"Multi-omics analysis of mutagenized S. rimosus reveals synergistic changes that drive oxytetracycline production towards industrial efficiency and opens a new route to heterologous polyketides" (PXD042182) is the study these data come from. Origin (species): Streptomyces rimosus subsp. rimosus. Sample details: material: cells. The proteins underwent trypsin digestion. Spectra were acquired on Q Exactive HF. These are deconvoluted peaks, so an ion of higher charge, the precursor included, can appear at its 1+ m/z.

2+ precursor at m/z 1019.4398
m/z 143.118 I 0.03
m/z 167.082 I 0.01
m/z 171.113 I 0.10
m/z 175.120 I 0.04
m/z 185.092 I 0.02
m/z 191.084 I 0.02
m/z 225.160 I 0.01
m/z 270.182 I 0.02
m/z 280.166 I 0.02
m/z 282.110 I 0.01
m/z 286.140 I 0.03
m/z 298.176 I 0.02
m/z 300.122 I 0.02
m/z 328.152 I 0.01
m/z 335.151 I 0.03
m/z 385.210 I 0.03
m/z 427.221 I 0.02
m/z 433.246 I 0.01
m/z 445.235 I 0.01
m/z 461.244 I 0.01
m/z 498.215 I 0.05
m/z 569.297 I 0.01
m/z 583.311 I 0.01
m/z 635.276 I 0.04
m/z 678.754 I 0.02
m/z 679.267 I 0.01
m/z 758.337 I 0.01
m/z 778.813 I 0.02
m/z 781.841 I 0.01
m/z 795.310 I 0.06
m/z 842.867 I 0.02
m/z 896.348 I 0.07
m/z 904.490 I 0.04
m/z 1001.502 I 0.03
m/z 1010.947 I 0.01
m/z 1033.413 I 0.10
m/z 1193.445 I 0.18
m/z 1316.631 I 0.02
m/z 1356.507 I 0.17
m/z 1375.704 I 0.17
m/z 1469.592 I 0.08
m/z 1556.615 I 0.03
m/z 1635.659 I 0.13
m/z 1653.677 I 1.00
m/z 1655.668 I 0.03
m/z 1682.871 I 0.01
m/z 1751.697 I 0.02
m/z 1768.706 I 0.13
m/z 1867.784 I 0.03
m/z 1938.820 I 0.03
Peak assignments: {"y1 +R": 175.120, "y2 +C(cam)": 335.151, "y3 +Y": 498.215, "y4 +H": 635.276, "y5 +C(cam)": 795.310, "y6 +T": 896.348, "y7 +H": 1033.413, "y8 +C(cam)": 1193.445, "y9 +Y": 1356.507, "y9 2+": 678.754, "y10 +L": 1469.592, "y11 +S": 1556.615, "y11 2+": 778.813, "y12 +P": 1653.677, "y13 +D": 1768.706, "y14 +V": 1867.784, "y15 +A": 1938.820, "b2 +VA": 171.113, "b3 +V": 270.182, "b4 +D": 385.210, "b6 +PS": 569.297, "y12-H2O": 1635.659, "a2": 143.118, "PS-H2O internal": 167.082, "PS internal": 185.092, "PSL-H2O internal": 280.166, "DPS-H2O internal": 282.110, "AVD internal": 286.140, "PSL internal": 298.176, "DPS internal": 300.122, "PSLY internal": 461.244, "PSLYC(cam)H internal": 758.337}
First choice: VAVDPSLYC(cam)HTC(cam)HYC(cam)R 0.99
Elemental formula: C86H128N26O26S3 | Calculated mass: 2036.8655 Da | Error: -0.2 ppm | Explained intensity: 84% | Cleavages seen: 15 of 15 | Source protein: 2-deoxy-scyllo-inosamine dehydrogenase (SRIMR7_38210, A0ABY3ZD03) | Organism: Streptomyces rimosus | Order not fixed by the main ion series: none